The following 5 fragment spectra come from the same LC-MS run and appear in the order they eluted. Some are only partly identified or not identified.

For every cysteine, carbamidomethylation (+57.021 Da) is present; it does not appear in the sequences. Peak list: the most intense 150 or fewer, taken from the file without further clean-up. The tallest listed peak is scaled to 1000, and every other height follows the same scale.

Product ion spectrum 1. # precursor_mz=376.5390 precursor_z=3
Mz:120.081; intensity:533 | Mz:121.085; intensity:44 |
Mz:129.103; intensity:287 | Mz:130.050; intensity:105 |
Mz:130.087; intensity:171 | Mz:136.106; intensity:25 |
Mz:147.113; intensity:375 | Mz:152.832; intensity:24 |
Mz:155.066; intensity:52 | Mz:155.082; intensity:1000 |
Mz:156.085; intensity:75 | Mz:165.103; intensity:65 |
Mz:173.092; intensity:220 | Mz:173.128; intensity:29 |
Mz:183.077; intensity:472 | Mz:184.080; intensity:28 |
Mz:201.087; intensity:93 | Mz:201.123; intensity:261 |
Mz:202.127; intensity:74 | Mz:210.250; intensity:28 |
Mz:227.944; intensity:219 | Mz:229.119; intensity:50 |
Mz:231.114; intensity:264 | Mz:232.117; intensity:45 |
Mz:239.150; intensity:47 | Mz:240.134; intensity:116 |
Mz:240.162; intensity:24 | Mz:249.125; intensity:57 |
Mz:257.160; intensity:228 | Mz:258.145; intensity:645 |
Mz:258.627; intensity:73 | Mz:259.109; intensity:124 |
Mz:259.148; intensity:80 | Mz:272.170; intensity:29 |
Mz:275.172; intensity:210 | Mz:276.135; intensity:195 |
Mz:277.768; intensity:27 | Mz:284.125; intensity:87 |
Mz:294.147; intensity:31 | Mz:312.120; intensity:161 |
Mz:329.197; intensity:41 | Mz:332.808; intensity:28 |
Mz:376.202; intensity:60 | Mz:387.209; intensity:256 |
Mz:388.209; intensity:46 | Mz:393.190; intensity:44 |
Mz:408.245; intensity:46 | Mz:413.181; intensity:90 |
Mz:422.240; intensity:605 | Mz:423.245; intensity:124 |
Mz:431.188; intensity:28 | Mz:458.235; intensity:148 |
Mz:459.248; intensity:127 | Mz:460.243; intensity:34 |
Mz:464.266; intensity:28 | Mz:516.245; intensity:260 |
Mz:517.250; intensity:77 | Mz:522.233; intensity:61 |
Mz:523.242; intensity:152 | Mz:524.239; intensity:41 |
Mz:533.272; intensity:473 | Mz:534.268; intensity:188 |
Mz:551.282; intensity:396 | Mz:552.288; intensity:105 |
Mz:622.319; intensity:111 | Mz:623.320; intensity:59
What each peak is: no assignments
Likeliest peptide: no reliable match

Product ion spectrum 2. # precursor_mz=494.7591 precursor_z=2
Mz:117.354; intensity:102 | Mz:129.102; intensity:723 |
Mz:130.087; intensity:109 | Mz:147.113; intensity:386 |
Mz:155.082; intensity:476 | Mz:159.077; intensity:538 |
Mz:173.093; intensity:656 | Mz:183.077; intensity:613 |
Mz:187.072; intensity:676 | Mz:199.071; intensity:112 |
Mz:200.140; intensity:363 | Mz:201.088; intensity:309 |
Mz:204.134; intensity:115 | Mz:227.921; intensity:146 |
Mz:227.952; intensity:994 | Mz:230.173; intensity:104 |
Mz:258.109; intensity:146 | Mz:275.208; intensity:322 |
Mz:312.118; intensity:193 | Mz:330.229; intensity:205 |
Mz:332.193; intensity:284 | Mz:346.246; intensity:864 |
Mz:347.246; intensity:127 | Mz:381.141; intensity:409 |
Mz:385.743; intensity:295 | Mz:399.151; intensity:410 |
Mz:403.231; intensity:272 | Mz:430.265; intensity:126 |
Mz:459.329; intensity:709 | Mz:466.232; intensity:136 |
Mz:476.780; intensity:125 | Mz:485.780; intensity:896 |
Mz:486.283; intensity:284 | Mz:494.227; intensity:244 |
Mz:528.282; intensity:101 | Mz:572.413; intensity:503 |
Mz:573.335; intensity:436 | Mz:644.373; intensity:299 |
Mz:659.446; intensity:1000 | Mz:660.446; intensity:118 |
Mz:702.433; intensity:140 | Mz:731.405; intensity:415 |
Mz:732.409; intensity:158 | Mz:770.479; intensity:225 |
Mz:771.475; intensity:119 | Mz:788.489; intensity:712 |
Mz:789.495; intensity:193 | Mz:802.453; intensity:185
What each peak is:
m/z 147.113: y1 +K
m/z 204.134: y2 +G
m/z 332.193: y4 +GA
m/z 403.231: y5 +A
m/z 573.335: y7 +GL
m/z 644.373: y8 +A
m/z 731.405: y9 +S
m/z 187.072: b2 +DA
m/z 258.109: b3 +A
m/z 129.102: y1-H2O
m/z 130.087: y1-NH3
m/z 159.077: a2
m/z 732.409: y9 isotope
Likeliest peptide: DAASAGLAGAGK
Certainty: 0.99
Other possibilities: none close

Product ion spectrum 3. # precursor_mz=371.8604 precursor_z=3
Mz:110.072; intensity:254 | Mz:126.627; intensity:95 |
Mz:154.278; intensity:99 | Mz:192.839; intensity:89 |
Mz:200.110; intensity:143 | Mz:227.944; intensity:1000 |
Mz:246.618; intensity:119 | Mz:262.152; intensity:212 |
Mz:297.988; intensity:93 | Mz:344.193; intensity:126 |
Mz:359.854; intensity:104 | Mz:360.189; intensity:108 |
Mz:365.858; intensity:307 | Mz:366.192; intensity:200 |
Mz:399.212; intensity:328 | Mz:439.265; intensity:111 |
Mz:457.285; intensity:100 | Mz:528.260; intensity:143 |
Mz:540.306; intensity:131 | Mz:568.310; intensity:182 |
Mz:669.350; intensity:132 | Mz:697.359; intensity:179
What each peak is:
m/z 262.152: y2 +SR
m/z 399.212: y3 +H
m/z 200.110: y3++
m/z 528.260: y4 +E
m/z 568.310: b5-H2O
m/z 697.359: b6-H2O
m/z 365.858: precursor-H2O+++
m/z 110.072: imm. H
m/z 366.192: precursor-H2O+++ isotope
Likeliest peptide: ETKQVEHSR
Certainty: 0.60
Other possibilities: anything else (0.40)

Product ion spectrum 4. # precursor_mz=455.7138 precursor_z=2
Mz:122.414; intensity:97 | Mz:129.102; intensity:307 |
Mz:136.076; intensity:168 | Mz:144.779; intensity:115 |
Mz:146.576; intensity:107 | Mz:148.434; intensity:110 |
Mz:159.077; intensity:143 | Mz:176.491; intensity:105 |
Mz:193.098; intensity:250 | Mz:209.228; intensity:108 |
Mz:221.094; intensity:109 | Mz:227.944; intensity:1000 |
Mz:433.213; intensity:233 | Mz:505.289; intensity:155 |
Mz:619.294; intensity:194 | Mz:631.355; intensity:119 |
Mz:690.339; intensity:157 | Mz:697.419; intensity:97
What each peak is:
m/z 433.213: y5
m/z 619.294: y6 +W
m/z 690.339: y7 +A
m/z 221.094: b2 +GY
m/z 193.098: a2
m/z 136.076: imm. Y
Likeliest peptide: GYAWSGGGR
Certainty: 0.85
Other possibilities: anything else (0.15)

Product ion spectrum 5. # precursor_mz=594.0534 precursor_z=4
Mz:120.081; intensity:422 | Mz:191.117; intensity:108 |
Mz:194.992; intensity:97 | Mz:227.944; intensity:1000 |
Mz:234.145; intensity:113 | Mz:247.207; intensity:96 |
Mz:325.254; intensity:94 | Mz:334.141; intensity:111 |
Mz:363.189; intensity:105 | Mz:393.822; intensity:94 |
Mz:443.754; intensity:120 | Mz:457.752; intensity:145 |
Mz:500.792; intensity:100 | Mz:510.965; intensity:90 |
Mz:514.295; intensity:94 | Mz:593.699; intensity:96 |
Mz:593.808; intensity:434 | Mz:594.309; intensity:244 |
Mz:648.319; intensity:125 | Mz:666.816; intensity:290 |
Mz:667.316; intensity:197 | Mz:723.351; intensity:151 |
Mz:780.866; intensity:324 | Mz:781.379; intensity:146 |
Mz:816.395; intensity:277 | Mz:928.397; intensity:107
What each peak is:
m/z 234.145: y2 +SK
m/z 363.189: y3 +E
m/z 648.319: y6 +ADV
m/z 457.752: b9++
m/z 514.295: b10++ +L
Likeliest peptide: KDDTKAAALLLQNDNNADVESK
Certainty: 0.60
Other possibilities: anything else (0.40)

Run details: Organisms in this study: Mus musculus and Heterocephalus glaber. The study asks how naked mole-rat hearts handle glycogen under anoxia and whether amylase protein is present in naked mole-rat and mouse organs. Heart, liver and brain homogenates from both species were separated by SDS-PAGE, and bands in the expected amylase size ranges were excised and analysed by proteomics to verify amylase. Tissue homogenized in RIPA, SDS-PAGE, gel bands (22-65 kDa) excised, reduced, alkylated, trypsin digested, StageTip cleanup; nanoLC C18 on Orbitrap Exploris 480 with FAIMS (-40/-60 V), DDA top 12. Experimental condition: extract: in-gel tryptic digest. Proteolysis was carried out with trypsin. For these measurements the instrument was Orbitrap Exploris 480 and fragmentation was done by HCD.